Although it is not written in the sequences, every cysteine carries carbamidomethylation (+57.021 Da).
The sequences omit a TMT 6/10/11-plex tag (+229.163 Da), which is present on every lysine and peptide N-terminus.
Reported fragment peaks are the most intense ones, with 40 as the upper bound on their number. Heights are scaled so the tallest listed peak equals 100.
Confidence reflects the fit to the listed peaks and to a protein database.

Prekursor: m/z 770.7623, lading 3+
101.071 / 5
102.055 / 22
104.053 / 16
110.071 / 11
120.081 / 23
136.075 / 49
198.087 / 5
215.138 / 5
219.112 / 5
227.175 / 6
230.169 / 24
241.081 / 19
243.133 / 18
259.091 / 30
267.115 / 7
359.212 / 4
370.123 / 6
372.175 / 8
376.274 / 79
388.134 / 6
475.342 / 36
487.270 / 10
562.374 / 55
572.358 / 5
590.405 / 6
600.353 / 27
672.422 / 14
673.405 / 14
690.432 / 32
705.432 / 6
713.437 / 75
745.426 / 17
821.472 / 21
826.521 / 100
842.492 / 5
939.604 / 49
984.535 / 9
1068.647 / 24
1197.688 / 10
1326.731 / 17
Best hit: EQLLLLEEEYMQSVK
Match confidence: very high
Chemical formula: C98[13C]8H174N20[15N]2O32S | Mass error: +2.4 ppm | Cleavages seen: 14 of 14 | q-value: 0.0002 | Protein's organism: Nematostella vectensis | Precursor neutral mass: 2309.265 Da
Annotation: 376.27 [y1] | 475.34 [y2] | 562.37 [y3] | 690.43 [y4] | 821.47 [y5] | 984.54 [y6] | 359.21 [b1] | 487.27 [b2] | 600.35 [b3] | 713.44 [b4] | 826.52 [b5] | 939.60 [b6] | 1068.65 [b7] | 1197.69 [b8] | 1326.73 [b9] | 672.42 [y4-H2O] | 673.41 [y4-NH3] | 572.36 [a3] | 215.14 [internal LE-CO] | 227.18 [internal LL] | 241.08 [internal EE-H2O] | 243.13 [internal LE] | 259.09 [internal EE] | 370.12 [internal EEE-H2O] | 372.18 [internal LEE] | 388.13 [internal EEE] | 101.07 [imm(Q)] | 102.06 [imm(E)] | 104.05 [imm(M)] | 136.08 [imm(Y)] | 230.17 [cleaved tag]

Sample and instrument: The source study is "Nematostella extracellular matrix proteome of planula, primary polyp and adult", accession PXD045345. Organism of origin: Nematostella vectensis. The peptides come from proteins digested with trypsin. The measurements were made on Q Exactive.